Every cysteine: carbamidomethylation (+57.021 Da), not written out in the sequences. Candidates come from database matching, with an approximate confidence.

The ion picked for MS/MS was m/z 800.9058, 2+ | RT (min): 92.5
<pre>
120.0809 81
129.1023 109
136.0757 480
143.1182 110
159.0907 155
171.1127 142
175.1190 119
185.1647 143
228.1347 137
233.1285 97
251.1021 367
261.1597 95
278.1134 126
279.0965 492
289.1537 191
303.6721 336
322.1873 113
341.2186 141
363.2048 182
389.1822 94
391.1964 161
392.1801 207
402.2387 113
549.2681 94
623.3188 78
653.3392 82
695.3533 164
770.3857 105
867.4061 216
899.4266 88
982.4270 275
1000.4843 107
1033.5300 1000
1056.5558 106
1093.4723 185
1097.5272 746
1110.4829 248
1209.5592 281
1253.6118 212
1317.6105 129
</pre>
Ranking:
- GLIGYPTEFLSM[Oxidation]TR, probability 0.99
PTMs: oxidation on M12; Calculated mass: 1599.7967 Da; Mass error: +0.2 ppm; Bonds covered: 9 of 13; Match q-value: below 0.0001; Organism: Streptococcus mutans; Measured neutral mass: 1599.797 Da; Residues the ladder does not order: G1-L2, L10-T13
Peak assignments: y1 175.1190, y5 623.3188, y6 770.3857, y7 899.4266, y8 1000.4843, y9 1097.5272, y9 2+ 549.2681, y11 1317.6105, b2 171.1127, b4 341.2186, y9-CH4SO 1033.5300, y11-CH4SO 1253.6118, a2 143.1182, immonium F 120.0809, immonium Y 136.0757
Probable co-eluting peptide: DYIVQDGDIMEFR [z=2] - b2 279.0965, y2 322.1873, b3 392.1801, y5 695.3533, y7 867.4061, y8 982.4270, y9 1110.4829, y10 1209.5592

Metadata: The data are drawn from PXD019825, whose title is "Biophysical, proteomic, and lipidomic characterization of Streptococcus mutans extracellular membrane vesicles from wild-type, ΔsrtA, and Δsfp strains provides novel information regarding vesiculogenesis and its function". The sample was taken from Streptococcus mutans serotype C. Proteins were digested with trypsin. Measured on Q Exactive HF.